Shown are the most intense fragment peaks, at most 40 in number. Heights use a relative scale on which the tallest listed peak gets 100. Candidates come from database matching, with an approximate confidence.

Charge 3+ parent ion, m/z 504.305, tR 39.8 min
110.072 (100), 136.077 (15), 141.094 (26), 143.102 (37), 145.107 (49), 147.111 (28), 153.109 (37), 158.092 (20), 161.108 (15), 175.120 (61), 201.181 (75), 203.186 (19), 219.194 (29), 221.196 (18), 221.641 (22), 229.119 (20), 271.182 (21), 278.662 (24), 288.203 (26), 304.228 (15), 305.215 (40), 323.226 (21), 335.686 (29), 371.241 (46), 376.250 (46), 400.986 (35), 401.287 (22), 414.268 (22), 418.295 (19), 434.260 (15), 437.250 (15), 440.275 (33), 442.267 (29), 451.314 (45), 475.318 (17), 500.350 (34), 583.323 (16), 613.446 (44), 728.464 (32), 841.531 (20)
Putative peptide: [iTRAQ8plex]-HNNLDLVIIR (prob. 0.99)
Intensity explained: 41%
Protein's organism: Homo sapiens
Observed mass: 1509.893 Da
Fragment matches: 110.072 [immonium H]; 158.092 [y1-NH3]; 175.120 [y1]; 221.641 [b1²⁺]; 271.182 [y2-NH3]; 278.662 [b2²⁺]; 288.203 [y2]; 305.215 [cleaved tag]; 335.686 [b3²⁺]; 401.287 [y3]; 442.267 [b1]; 500.350 [y4]; 613.446 [y5]; 728.464 [y6]

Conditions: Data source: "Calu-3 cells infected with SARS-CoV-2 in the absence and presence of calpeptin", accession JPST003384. Species sampled: Homo sapiens. Sample details: strain: Calu-3; material: cells. Digest: trypsin. The data come from TripleTOF 5600.